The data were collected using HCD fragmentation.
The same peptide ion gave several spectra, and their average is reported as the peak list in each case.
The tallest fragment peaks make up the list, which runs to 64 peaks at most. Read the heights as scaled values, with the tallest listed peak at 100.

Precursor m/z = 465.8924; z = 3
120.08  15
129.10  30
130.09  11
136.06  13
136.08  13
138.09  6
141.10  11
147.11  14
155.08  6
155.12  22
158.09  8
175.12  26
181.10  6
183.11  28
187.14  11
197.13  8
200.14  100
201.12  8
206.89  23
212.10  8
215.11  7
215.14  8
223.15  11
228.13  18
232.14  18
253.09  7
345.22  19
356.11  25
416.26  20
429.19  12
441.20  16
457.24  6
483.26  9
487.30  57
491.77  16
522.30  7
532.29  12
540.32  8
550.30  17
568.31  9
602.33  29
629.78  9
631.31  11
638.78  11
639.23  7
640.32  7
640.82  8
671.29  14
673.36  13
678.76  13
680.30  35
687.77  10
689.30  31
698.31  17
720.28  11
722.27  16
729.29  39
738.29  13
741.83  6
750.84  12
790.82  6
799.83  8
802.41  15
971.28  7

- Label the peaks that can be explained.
  - y1 +R, 175.12
- y2 +G, 232.14
- y3 +L, 345.22
- y4 +A, 416.26
- y5 +A, 487.30
- y6 +D, 602.33
- y7 +A, 673.36
- y8 +E, 802.41
- b2 +NL, 228.13
- y1-NH3, 158.09
- y2-NH3, 215.11
- y9-NH3 2+, 457.24
- a2, 200.14

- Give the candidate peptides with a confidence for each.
  NLT(+79.97)GKEADAALGR (99%)

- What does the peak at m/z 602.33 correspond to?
  m/z: 602.33 | Ion: y6 | Description: the last 6 residues (DAALGR), charge 1+

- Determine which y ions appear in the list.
  y1, y2, y3, y4, y5, y6, y7 and y8.

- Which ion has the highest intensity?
  The peak at m/z 200.14 belongs to a2, i.e. the first 2 residues (NL), charge 1+, minus CO.